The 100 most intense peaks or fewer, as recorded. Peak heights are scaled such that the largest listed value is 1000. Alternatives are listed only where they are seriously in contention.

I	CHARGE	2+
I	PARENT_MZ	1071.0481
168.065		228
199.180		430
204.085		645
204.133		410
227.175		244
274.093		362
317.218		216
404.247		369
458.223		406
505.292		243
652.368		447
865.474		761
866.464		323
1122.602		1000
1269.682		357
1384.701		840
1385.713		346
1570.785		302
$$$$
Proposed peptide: ILGDTAWDFGSLGGVFTSIGK
Assignment confidence: 45%
Alternative assignments: ILGDTAWDFGSLGGVFTSLGK (45%)
Peaks accounted for (top candidate):
204.133 y2
317.218 y3
404.247 y4
505.292 y5
652.368 y6
865.474 y9
1122.602 y12
1269.682 y13
1384.701 y14
1570.785 y15
227.175 b2
199.180 a2
1385.713 y14 iso1

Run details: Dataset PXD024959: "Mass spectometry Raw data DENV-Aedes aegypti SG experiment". The study covers Aedes aegypti and Dengue virus. Protease used: trypsin.